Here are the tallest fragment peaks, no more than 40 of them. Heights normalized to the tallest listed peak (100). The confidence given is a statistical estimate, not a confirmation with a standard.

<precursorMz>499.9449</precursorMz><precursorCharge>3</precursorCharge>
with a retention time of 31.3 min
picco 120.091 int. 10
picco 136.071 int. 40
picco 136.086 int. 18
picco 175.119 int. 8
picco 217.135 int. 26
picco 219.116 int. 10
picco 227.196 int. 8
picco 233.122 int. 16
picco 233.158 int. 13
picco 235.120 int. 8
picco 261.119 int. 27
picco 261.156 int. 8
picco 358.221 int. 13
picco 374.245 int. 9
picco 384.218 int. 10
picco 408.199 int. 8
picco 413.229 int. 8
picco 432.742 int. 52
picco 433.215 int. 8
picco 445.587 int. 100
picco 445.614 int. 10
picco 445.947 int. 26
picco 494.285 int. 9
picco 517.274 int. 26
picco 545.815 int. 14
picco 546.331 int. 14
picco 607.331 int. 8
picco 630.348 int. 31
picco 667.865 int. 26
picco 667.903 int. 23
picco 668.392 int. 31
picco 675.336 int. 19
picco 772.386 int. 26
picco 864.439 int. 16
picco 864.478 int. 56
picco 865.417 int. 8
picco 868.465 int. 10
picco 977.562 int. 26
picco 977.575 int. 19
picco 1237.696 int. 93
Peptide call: YPFLLPHLQVDR (confidence 99%)
Modifications: none; Elemental formula: C72H108N18O17; Theoretical neutral mass: 1496.8140 Da; Precursor mass error: -0.7 ppm; Order not shown by the fragments: Y1-P2, Q9-D11
Annotated peaks: 175.119 (y1); 235.120 (internal PH); 261.119 (b2); 374.245 (internal FLL); 384.218 (y6²⁺); 408.199 (b3); 432.742 (y7²⁺); 517.274 (y4); 545.815 (y9²⁺); 630.348 (y5); 864.478 (y7); 868.465 (b7); 977.562 (y8); 1237.696 (y10)

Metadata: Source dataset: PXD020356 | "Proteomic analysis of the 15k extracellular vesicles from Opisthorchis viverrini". The specimen is from Opisthorchis viverrini. Experimental condition: material: extracellular vesicles pelleting at 15,000 g (microvesicles); extract: EV cargo (luminal) proteins. The peptides come from proteins digested with trypsin. Instrument | TripleTOF 6600.